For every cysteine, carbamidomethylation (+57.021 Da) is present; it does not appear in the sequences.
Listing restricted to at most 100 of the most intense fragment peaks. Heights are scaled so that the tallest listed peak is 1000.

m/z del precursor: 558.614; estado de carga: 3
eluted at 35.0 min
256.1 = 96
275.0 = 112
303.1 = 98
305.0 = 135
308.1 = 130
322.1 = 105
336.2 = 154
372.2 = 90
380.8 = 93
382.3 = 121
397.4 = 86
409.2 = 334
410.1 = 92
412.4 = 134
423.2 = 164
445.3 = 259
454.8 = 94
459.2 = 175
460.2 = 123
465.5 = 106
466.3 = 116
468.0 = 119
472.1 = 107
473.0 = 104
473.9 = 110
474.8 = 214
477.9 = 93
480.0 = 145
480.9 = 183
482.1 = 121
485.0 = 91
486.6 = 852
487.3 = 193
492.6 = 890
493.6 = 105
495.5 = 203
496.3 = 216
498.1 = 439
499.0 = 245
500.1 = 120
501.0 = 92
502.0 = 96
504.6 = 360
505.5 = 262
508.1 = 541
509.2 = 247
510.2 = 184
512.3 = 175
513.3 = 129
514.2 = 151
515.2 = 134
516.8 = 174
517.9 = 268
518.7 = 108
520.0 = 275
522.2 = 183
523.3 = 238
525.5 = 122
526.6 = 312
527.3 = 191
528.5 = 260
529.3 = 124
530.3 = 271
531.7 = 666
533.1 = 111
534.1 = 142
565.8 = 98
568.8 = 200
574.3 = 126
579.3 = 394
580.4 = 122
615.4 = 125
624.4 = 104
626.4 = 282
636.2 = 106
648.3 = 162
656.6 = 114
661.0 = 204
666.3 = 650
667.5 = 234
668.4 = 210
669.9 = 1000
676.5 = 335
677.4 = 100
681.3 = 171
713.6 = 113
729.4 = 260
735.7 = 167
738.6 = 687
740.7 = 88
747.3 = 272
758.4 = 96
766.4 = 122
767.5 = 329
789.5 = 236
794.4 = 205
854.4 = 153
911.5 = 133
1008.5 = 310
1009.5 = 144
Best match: [Formyl]-VAHSDKPGSTSAVSFR
Est. probability: 85%
Modifications: formylation on the N-terminus
Chemical formula: C71H112N22O25
Calculated monoisotopic mass: 1672.8169 Da
Matched intensity: 34%
Backbone bonds with an ion: 11 of 15
Observed mass: 1672.820 Da
Explained peaks: 322.1 y2 | 409.2 y3 | 508.1 y4 | 579.3 y5 | 767.5 y7 | 854.4 y8 | 911.5 y9 | 568.8 y11(2+) | 626.4 y12(2+) | 669.9 y13(2+) | 738.6 y14(2+) | 492.6 y14(3+) | 336.2 b3 | 423.2 b4 | 504.6 y10(2+) or b10(2+) | 666.3 y6 or b6 | 1008.5 y10 or b10 | 410.1 y3+i | 509.2 y4+i | 580.4 y5+i

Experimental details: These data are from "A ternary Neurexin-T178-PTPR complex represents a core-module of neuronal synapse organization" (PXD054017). Organisms in this study: Mus musculus and Rattus norvegicus. Sample details: material: brain membrane fraction; treatment: affinity purification with anti-GBRA1; method: Orbitrap Elite, CID top10. The digest was prepared with trypsin. Fragments were measured at unit resolution, so match them within 0.5 m/z.